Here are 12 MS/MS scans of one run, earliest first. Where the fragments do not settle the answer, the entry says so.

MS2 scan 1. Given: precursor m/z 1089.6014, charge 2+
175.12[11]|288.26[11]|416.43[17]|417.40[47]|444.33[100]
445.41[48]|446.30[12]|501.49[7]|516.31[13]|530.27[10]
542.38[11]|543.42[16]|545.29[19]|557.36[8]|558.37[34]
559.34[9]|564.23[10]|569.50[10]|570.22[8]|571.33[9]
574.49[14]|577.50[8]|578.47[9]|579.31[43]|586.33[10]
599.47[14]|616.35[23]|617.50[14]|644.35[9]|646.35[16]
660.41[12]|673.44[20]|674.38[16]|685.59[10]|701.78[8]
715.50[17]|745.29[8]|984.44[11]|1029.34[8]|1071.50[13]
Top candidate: TDISGAARAVYAELTKLIER selected as M+1
Match probability: 65%
Alternatives: AVSTGTVEAKQALSLMFVGLR (prob. 5%); something unlisted (prob. 30%)
More than one peptide fits the precursor and some of the fragments.
Ions assigned for the leading candidate:
175.12[11] <y1>|288.26[11] <unassigned>|416.43[17] <unassigned>|417.40[47] <y3 or b4>|444.33[100] <unassigned>
445.41[48] <unassigned>|446.30[12] <unassigned>|501.49[7] <unassigned>|516.31[13] <unassigned>|530.27[10] <y4>
542.38[11] <unassigned>|543.42[16] <unassigned>|545.29[19] <b6>|557.36[8] <unassigned>|558.37[34] <unassigned>
559.34[9] <unassigned>|564.23[10] <unassigned>|569.50[10] <unassigned>|570.22[8] <unassigned>|571.33[9] <unassigned>
574.49[14] <unassigned>|577.50[8] <unassigned>|578.47[9] <unassigned>|579.31[43] <unassigned>|586.33[10] <unassigned>
599.47[14] <unassigned>|616.35[23] <b7>|617.50[14] <unassigned>|644.35[9] <unassigned>|646.35[16] <unassigned>
660.41[12] <unassigned>|673.44[20] <unassigned>|674.38[16] <unassigned>|685.59[10] <unassigned>|701.78[8] <unassigned>
715.50[17] <unassigned>|745.29[8] <unassigned>|984.44[11] <unassigned>|1029.34[8] <unassigned>|1071.50[13] <unassigned>

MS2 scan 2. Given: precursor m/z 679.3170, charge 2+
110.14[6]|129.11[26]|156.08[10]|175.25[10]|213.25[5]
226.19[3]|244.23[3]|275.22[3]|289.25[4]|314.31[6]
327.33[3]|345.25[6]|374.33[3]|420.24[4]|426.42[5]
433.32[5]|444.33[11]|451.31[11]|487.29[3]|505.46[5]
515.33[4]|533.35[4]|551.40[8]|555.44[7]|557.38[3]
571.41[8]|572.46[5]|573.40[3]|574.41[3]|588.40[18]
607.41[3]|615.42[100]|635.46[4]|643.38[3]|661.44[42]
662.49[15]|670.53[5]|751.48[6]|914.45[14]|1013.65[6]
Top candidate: TDKVYYHHTGH
Match probability: 99%
Alternatives: none
Calculated mass: 1356.6211 Da
Matched intensity: 30%
Peptide ends: one end was not made by the enzyme
Residues whose order the peaks leave open: T1-K3
Ions assigned:
110.14[6] <immonium H>|129.11[26] <unassigned>|156.08[10] <y1>|175.25[10] <unassigned>|213.25[5] <y2>
226.19[3] <unassigned>|244.23[3] <unassigned>|275.22[3] <unassigned>|289.25[4] <unassigned>|314.31[6] <y3>
327.33[3] <b3-18>|345.25[6] <b3>|374.33[3] <unassigned>|420.24[4] <unassigned>|426.42[5] <b4-18>
433.32[5] <y4-18>|444.33[11] <b4>|451.31[11] <y4>|487.29[3] <unassigned>|505.46[5] <unassigned>
515.33[4] <unassigned>|533.35[4] <unassigned>|551.40[8] <unassigned>|555.44[7] <unassigned>|557.38[3] <unassigned>
571.41[8] <unassigned>|572.46[5] <unassigned>|573.40[3] <unassigned>|574.41[3] <unassigned>|588.40[18] <y5>
607.41[3] <b5>|615.42[100] <unassigned>|635.46[4] <unassigned>|643.38[3] <unassigned>|661.44[42] <unassigned>
662.49[15] <unassigned>|670.53[5] <precursor-18^2+>|751.48[6] <y6>|914.45[14] <y7>|1013.65[6] <y8>

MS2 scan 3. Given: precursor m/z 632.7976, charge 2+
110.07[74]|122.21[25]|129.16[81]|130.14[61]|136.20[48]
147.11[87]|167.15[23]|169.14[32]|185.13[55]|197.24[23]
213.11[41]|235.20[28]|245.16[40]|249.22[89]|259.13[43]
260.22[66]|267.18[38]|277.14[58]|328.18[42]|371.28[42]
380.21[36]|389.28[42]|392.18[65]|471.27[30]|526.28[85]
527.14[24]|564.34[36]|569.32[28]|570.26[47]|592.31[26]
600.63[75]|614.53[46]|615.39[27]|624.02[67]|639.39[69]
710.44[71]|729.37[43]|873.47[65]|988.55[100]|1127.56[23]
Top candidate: M(ox)EDYALHELK
Match probability: 99%
Alternatives: none
Calculated mass: 1263.5805 Da
Matched intensity: 57%
Protein: Uncharacterized protein (SPN3US_0078, G5DEH1)
Peptide ends: one end was not made by the enzyme
Residues whose order the peaks leave open: M1-E2
Ions assigned:
110.07[74] <immonium H>|122.21[25] <unassigned>|129.16[81] <y1-18>|130.14[61] <unassigned>|136.20[48] <immonium Y>
147.11[87] <y1>|167.15[23] <unassigned>|169.14[32] <unassigned>|185.13[55] <unassigned>|197.24[23] <unassigned>
213.11[41] <unassigned>|235.20[28] <unassigned>|245.16[40] <unassigned>|249.22[89] <a2>|259.13[43] <b2-18>
260.22[66] <y2>|267.18[38] <unassigned>|277.14[58] <b2>|328.18[42] <unassigned>|371.28[42] <unassigned>
380.21[36] <unassigned>|389.28[42] <y3>|392.18[65] <b3>|471.27[30] <unassigned>|526.28[85] <y4>
527.14[24] <y4 M+1>|564.34[36] <unassigned>|569.32[28] <unassigned>|570.26[47] <unassigned>|592.31[26] <unassigned>
600.63[75] <unassigned>|614.53[46] <unassigned>|615.39[27] <unassigned>|624.02[67] <precursor-18^2+>|639.39[69] <y5>
710.44[71] <y6>|729.37[43] <unassigned>|873.47[65] <y7>|988.55[100] <y8>|1127.56[23] <unassigned>

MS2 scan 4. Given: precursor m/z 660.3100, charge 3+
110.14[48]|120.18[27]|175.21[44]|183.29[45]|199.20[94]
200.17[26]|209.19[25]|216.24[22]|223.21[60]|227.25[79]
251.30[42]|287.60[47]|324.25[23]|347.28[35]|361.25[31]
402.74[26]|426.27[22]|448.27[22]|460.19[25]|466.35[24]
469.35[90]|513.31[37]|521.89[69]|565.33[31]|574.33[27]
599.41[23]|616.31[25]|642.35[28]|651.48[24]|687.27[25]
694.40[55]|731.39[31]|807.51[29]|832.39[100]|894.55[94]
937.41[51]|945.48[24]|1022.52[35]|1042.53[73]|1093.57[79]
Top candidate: HIAHDFTDPLTW(diox)SHNR
Match probability: 90%
Alternatives: none
Calculated mass: 1977.9082 Da
Matched intensity: 53%
Residues whose order the peaks leave open: H1-I2, A3-D5, T7-D8, H14-N15
Ions assigned:
110.14[48] <immonium H>|120.18[27] <immonium F>|175.21[44] <y1>|183.29[45] <unassigned>|199.20[94] <unassigned>
200.17[26] <unassigned>|209.19[25] <unassigned>|216.24[22] <unassigned>|223.21[60] <a2>|227.25[79] <unassigned>
251.30[42] <b2>|287.60[47] <b5^2+>|324.25[23] <unassigned>|347.28[35] <unassigned>|361.25[31] <b6^2+>
402.74[26] <b7-18^2+>|426.27[22] <y3>|448.27[22] <unassigned>|460.19[25] <b8-18^2+>|466.35[24] <unassigned>
469.35[90] <b8^2+ or y11^3+>|513.31[37] <y4>|521.89[69] <y8^2+>|565.33[31] <b10-18^2+>|574.33[27] <b5 or b10^2+>
599.41[23] <unassigned>|616.31[25] <unassigned>|642.35[28] <unassigned>|651.48[24] <unassigned>|687.27[25] <unassigned>
694.40[55] <unassigned>|731.39[31] <y5>|807.51[29] <unassigned>|832.39[100] <y6>|894.55[94] <unassigned>
937.41[51] <b8>|945.48[24] <y7>|1022.52[35] <unassigned>|1042.53[73] <y8>|1093.57[79] <unassigned>

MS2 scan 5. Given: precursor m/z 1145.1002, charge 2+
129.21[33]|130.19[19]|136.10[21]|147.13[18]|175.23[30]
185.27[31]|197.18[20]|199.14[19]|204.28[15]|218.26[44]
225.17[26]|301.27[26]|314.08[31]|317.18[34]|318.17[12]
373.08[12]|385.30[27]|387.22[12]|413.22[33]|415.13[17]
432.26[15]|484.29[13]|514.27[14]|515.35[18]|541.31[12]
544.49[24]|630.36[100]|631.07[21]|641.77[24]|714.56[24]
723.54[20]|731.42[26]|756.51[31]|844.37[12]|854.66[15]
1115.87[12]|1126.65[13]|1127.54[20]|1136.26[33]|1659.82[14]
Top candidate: (+26)-VVYRPDINQGNYLTPTDVAK
Match probability: 65%
Alternatives: something unlisted (prob. 35%)
Ions assigned:
129.21[33] <y1-18>|130.19[19] <unassigned>|136.10[21] <immonium Y>|147.13[18] <y1>|175.23[30] <unassigned>
185.27[31] <unassigned>|197.18[20] <a2>|199.14[19] <unassigned>|204.28[15] <unassigned>|218.26[44] <y2>
225.17[26] <b2>|301.27[26] <unassigned>|314.08[31] <unassigned>|317.18[34] <y3>|318.17[12] <unassigned>
373.08[12] <unassigned>|385.30[27] <unassigned>|387.22[12] <unassigned>|413.22[33] <unassigned>|415.13[17] <y4-17>
432.26[15] <y4>|484.29[13] <unassigned>|514.27[14] <unassigned>|515.35[18] <y5-18>|541.31[12] <unassigned>
544.49[24] <b4>|630.36[100] <y6>|631.07[21] <unassigned>|641.77[24] <unassigned>|714.56[24] <y7-17 or b12-18^2+>
723.54[20] <b12^2+>|731.42[26] <y7>|756.51[31] <b6>|844.37[12] <y8>|854.66[15] <unassigned>
1115.87[12] <unassigned>|1126.65[13] <unassigned>|1127.54[20] <unassigned>|1136.26[33] <precursor-18^2+>|1659.82[14] <b14>

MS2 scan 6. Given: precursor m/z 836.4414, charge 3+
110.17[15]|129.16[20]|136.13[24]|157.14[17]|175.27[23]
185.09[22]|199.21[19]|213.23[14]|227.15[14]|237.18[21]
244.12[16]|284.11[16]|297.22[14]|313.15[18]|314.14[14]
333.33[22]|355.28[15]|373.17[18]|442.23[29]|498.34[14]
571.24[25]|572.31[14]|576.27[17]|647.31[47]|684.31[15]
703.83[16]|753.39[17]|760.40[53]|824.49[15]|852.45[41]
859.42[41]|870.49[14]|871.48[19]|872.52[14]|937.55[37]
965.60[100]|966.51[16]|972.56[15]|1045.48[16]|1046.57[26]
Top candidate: (ac)-EGTRPAVVIPTNEELVIAQDASR
Match probability: 30%
Alternatives: something unlisted (prob. 70%)
Ions assigned:
110.17[15] <unassigned>|129.16[20] <unassigned>|136.13[24] <unassigned>|157.14[17] <y1-18>|175.27[23] <y1>
185.09[22] <unassigned>|199.21[19] <unassigned>|213.23[14] <unassigned>|227.15[14] <unassigned>|237.18[21] <unassigned>
244.12[16] <y2-18 or b4^2+>|284.11[16] <unassigned>|297.22[14] <unassigned>|313.15[18] <unassigned>|314.14[14] <unassigned>
333.33[22] <y3>|355.28[15] <unassigned>|373.17[18] <unassigned>|442.23[29] <unassigned>|498.34[14] <unassigned>
571.24[25] <unassigned>|572.31[14] <unassigned>|576.27[17] <y5>|647.31[47] <y6>|684.31[15] <unassigned>
703.83[16] <b13^2+>|753.39[17] <b7>|760.40[53] <y7>|824.49[15] <a8>|852.45[41] <b8>
859.42[41] <y8>|870.49[14] <unassigned>|871.48[19] <unassigned>|872.52[14] <unassigned>|937.55[37] <a9>
965.60[100] <b9>|966.51[16] <unassigned>|972.56[15] <y9>|1045.48[16] <b10-17>|1046.57[26] <unassigned>

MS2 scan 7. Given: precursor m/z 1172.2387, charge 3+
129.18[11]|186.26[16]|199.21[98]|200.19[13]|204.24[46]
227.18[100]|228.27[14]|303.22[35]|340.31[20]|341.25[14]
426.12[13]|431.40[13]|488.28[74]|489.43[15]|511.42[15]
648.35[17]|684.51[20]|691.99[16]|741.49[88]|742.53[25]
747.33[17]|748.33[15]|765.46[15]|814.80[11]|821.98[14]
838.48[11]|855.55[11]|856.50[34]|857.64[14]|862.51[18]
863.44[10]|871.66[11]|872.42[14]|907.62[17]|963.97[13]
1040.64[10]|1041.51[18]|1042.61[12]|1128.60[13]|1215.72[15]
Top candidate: LILPDQGLHVDGGQYDM(ox)VNAFSSGQN(deam)GPVGQVGK
Match probability: 80%
Alternatives: something unlisted (prob. 20%)
Ions assigned:
129.18[11] <y1-18>|186.26[16] <y2-18>|199.21[98] <a2>|200.19[13] <unassigned>|204.24[46] <y2>
227.18[100] <b2>|228.27[14] <unassigned>|303.22[35] <y3>|340.31[20] <b3>|341.25[14] <unassigned>
426.12[13] <unassigned>|431.40[13] <y4>|488.28[74] <y5>|489.43[15] <y5 M+1>|511.42[15] <unassigned>
648.35[17] <unassigned>|684.51[20] <y7>|691.99[16] <unassigned>|741.49[88] <y8>|742.53[25] <y8 M+1>
747.33[17] <unassigned>|748.33[15] <unassigned>|765.46[15] <unassigned>|814.80[11] <unassigned>|821.98[14] <unassigned>
838.48[11] <y9-18>|855.55[11] <unassigned>|856.50[34] <y9>|857.64[14] <y9 M+1>|862.51[18] <unassigned>
863.44[10] <unassigned>|871.66[11] <unassigned>|872.42[14] <unassigned>|907.62[17] <unassigned>|963.97[13] <unassigned>
1040.64[10] <unassigned>|1041.51[18] <y11 or b19^2+>|1042.61[12] <unassigned>|1128.60[13] <y12>|1215.72[15] <y13>

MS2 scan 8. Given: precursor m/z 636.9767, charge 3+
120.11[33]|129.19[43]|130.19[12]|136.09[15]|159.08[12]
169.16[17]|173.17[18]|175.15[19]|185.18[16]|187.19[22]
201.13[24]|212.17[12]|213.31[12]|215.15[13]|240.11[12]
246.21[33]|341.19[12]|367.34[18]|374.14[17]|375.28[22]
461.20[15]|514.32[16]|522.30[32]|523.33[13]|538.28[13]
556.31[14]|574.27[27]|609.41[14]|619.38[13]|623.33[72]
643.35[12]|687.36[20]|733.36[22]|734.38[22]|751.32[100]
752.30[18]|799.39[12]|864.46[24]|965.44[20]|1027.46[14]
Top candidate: LSDQ(deam)EIEQTLQTFEAR
Match probability: 85%
Alternatives: something unlisted (prob. 15%)
Calculated mass: 1907.9113 Da
Matched intensity: 63%
Residues whose order the peaks leave open: L1-S2, D3-E5, E7-Q8
Ions assigned:
120.11[33] <immonium F>|129.19[43] <unassigned>|130.19[12] <unassigned>|136.09[15] <unassigned>|159.08[12] <unassigned>
169.16[17] <unassigned>|173.17[18] <a2>|175.15[19] <y1>|185.18[16] <unassigned>|187.19[22] <unassigned>
201.13[24] <b2>|212.17[12] <unassigned>|213.31[12] <unassigned>|215.15[13] <unassigned>|240.11[12] <unassigned>
246.21[33] <y2>|341.19[12] <unassigned>|367.34[18] <unassigned>|374.14[17] <unassigned>|375.28[22] <y3>
461.20[15] <unassigned>|514.32[16] <b9-18^2+>|522.30[32] <y4>|523.33[13] <unassigned>|538.28[13] <y9-18^2+>
556.31[14] <b5-18>|574.27[27] <b5>|609.41[14] <unassigned>|619.38[13] <unassigned>|623.33[72] <y5>
643.35[12] <unassigned>|687.36[20] <b6>|733.36[22] <y6-18 or y12^2+>|734.38[22] <unassigned>|751.32[100] <y6>
752.30[18] <y6 M+1>|799.39[12] <b7-17>|864.46[24] <y7>|965.44[20] <y8>|1027.46[14] <b9-18>

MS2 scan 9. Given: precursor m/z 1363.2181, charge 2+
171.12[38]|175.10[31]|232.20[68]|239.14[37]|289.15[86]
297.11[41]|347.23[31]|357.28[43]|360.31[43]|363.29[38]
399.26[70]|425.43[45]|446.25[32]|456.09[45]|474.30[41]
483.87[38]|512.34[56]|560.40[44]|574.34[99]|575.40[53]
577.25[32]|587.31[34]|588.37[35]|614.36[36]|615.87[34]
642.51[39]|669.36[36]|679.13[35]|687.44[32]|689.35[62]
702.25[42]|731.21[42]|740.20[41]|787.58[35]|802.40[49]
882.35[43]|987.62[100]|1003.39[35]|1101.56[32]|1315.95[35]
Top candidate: GILDIC(cam)QGQPLTLSQLGQLDTQLGR selected as M+1
Match probability: 85%
Alternatives: something unlisted (prob. 15%)
Calculated mass: 2723.4276 Da
Matched intensity: 32%
Residues whose order the peaks leave open: G1-I2, L3-D4, C6-L16, G17-Q18, T21-L23
Ions assigned:
171.12[38] <b2>|175.10[31] <y1>|232.20[68] <y2>|239.14[37] <unassigned>|289.15[86] <unassigned>
297.11[41] <unassigned>|347.23[31] <unassigned>|357.28[43] <unassigned>|360.31[43] <unassigned>|363.29[38] <unassigned>
399.26[70] <b4>|425.43[45] <unassigned>|446.25[32] <unassigned>|456.09[45] <unassigned>|474.30[41] <unassigned>
483.87[38] <unassigned>|512.34[56] <b5>|560.40[44] <unassigned>|574.34[99] <y5>|575.40[53] <unassigned>
577.25[32] <unassigned>|587.31[34] <unassigned>|588.37[35] <unassigned>|614.36[36] <unassigned>|615.87[34] <unassigned>
642.51[39] <unassigned>|669.36[36] <unassigned>|679.13[35] <unassigned>|687.44[32] <unassigned>|689.35[62] <y6>
702.25[42] <unassigned>|731.21[42] <unassigned>|740.20[41] <unassigned>|787.58[35] <unassigned>|802.40[49] <y7>
882.35[43] <unassigned>|987.62[100] <y9>|1003.39[35] <unassigned>|1101.56[32] <unassigned>|1315.95[35] <unassigned>

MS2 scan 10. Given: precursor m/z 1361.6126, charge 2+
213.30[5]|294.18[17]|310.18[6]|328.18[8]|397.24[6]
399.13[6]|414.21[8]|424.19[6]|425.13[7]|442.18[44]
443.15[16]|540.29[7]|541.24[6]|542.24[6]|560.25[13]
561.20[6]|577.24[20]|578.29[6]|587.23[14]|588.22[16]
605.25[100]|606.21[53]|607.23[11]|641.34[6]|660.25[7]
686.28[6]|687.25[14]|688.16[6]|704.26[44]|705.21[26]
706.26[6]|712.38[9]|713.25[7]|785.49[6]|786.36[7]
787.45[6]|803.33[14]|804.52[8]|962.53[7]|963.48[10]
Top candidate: (+26)-EGDNYVVLSDILGDEDHLGDMDFK
Match probability: 35%
Alternatives: something unlisted (prob. 65%)
Ions assigned:
213.30[5] <unassigned>|294.18[17] <y2>|310.18[6] <b3-18>|328.18[8] <b3>|397.24[6] <unassigned>
399.13[6] <unassigned>|414.21[8] <a4>|424.19[6] <b4-18>|425.13[7] <b4-17>|442.18[44] <b4>
443.15[16] <b4 M+1>|540.29[7] <y4>|541.24[6] <unassigned>|542.24[6] <unassigned>|560.25[13] <unassigned>
561.20[6] <unassigned>|577.24[20] <a5>|578.29[6] <unassigned>|587.23[14] <b5-18>|588.22[16] <b5-17>
605.25[100] <b5>|606.21[53] <unassigned>|607.23[11] <unassigned>|641.34[6] <unassigned>|660.25[7] <unassigned>
686.28[6] <b6-18>|687.25[14] <b6-17>|688.16[6] <b6-17 M+1>|704.26[44] <b6>|705.21[26] <b6 M+1>
706.26[6] <unassigned>|712.38[9] <y6>|713.25[7] <unassigned>|785.49[6] <b7-18>|786.36[7] <b7-17>
787.45[6] <unassigned>|803.33[14] <b7>|804.52[8] <b7 M+1>|962.53[7] <y8>|963.48[10] <unassigned>

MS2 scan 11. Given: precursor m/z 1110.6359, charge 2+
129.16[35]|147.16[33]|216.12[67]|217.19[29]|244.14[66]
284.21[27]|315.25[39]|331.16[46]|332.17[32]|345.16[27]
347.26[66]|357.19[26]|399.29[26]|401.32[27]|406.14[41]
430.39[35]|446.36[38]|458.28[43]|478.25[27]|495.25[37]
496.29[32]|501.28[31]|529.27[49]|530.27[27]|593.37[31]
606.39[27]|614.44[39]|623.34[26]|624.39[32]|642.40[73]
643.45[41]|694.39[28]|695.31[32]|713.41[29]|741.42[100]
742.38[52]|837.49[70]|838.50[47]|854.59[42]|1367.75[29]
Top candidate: KDTIALVISTLNNPFFVSLK
Match probability: 99%
Alternatives: none
Calculated mass: 2219.2566 Da
Matched intensity: 60%
Peptide ends: one end was not made by the enzyme
Residues whose order the peaks leave open: K1-D2, S9-N13, P14-F15, S18-L19
Ions assigned:
129.16[35] <y1-18>|147.16[33] <y1>|216.12[67] <a2>|217.19[29] <unassigned>|244.14[66] <b2>
284.21[27] <unassigned>|315.25[39] <unassigned>|331.16[46] <unassigned>|332.17[32] <unassigned>|345.16[27] <b3>
347.26[66] <y3>|357.19[26] <unassigned>|399.29[26] <unassigned>|401.32[27] <unassigned>|406.14[41] <unassigned>
430.39[35] <unassigned>|446.36[38] <y4>|458.28[43] <b4>|478.25[27] <unassigned>|495.25[37] <unassigned>
496.29[32] <unassigned>|501.28[31] <a5>|529.27[49] <b5>|530.27[27] <unassigned>|593.37[31] <y5>
606.39[27] <unassigned>|614.44[39] <a6>|623.34[26] <unassigned>|624.39[32] <b6-18>|642.40[73] <b6>
643.45[41] <unassigned>|694.39[28] <unassigned>|695.31[32] <unassigned>|713.41[29] <a7>|741.42[100] <b7>
742.38[52] <b7 M+1>|837.49[70] <y7>|838.50[47] <y7 M+1>|854.59[42] <b8>|1367.75[29] <unassigned>

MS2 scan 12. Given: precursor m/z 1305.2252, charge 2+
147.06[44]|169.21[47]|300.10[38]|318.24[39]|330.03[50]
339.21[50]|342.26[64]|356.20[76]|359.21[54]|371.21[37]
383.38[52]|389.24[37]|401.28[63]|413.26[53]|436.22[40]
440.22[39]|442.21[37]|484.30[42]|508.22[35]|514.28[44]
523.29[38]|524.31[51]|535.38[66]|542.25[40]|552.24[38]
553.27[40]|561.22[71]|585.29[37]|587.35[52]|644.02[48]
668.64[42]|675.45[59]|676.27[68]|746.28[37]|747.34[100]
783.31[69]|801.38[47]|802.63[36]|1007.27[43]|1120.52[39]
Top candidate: QVQPAVDM(ox)LNIDLLIKIRDGNVK selected as M+1
Match probability: 35%
Alternatives: something unlisted (prob. 65%)
Ions assigned:
147.06[44] <y1>|169.21[47] <unassigned>|300.10[38] <unassigned>|318.24[39] <unassigned>|330.03[50] <unassigned>
339.21[50] <b3-17>|342.26[64] <y3-18>|356.20[76] <b3>|359.21[54] <unassigned>|371.21[37] <unassigned>
383.38[52] <unassigned>|389.24[37] <unassigned>|401.28[63] <unassigned>|413.26[53] <unassigned>|436.22[40] <b4-17>
440.22[39] <unassigned>|442.21[37] <unassigned>|484.30[42] <unassigned>|508.22[35] <unassigned>|514.28[44] <unassigned>
523.29[38] <unassigned>|524.31[51] <b5>|535.38[66] <unassigned>|542.25[40] <unassigned>|552.24[38] <unassigned>
553.27[40] <unassigned>|561.22[71] <unassigned>|585.29[37] <unassigned>|587.35[52] <unassigned>|644.02[48] <unassigned>
668.64[42] <unassigned>|675.45[59] <unassigned>|676.27[68] <unassigned>|746.28[37] <unassigned>|747.34[100] <unassigned>
783.31[69] <unassigned>|801.38[47] <y7>|802.63[36] <unassigned>|1007.27[43] <unassigned>|1120.52[39] <unassigned>

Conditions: Source species: Salmonella phage SPN3US. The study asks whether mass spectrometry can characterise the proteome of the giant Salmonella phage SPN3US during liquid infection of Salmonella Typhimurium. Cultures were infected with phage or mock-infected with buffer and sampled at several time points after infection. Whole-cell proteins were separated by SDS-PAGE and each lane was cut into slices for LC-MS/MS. Conditions of this sample: material: cells; medium: M9CA medium with glucose. Digestion was done with trypsin. Measured on Orbitrap Fusion Lumos. Low-resolution MS/MS; allow 0.5 m/z on fragment masses.